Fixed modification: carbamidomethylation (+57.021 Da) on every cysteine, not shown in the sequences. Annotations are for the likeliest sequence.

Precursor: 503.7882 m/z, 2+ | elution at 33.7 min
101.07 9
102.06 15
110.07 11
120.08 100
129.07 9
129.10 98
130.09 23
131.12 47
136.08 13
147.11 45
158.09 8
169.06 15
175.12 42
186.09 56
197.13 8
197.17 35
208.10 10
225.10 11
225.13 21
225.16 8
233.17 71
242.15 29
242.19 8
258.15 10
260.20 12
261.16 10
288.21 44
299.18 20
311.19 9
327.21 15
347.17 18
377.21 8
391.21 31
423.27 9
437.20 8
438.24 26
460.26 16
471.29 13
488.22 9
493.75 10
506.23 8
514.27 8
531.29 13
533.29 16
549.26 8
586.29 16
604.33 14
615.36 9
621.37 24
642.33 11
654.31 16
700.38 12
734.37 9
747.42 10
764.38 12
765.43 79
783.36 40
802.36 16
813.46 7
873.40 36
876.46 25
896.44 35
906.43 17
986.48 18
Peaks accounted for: 147.11 y(1)+, 260.20 y(2)+, 423.27 y(3)+, 621.37 y(5)+, 311.19 y(5)++, 765.43 y(7)+, 242.15 b(2)+, 299.18 b(3)+, 129.10 y(1)-H2O+, 130.09 y(1)-NH3+, 242.19 y(2)-H2O+, 747.42 y(7)-H2O+, 876.46 y(8)-NH3+, 438.24 y(8)-H2O++, 225.13 b(2)-NH3+, 101.07 imm. Q, 136.08 imm. Y
Assignment: LQGSPTYLK (prob. 0.50); or LQGSPTYIK (prob. 0.50)
I/L variants: identical fragment masses.
Observed mass: 1005.562 Da
Probably mixed in: RGATFAEDQAIGDR [z=3] - 175.12 y(1)+, 347.17 y(3)+, 460.26 y(4)+, 531.29 y(5)+, 533.29 b(5)+, 604.33 b(6)+

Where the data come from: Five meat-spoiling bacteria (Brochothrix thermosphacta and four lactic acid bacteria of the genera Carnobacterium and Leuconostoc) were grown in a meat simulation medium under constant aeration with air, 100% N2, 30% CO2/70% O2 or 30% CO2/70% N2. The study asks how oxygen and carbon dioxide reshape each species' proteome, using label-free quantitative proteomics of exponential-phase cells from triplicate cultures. Sample conditions: material: bacterial cells; medium: meat simulation medium; time: exponential growth phase. Digestion was done with trypsin. Instrument = Q Exactive HF-X; fragmentation = HCD.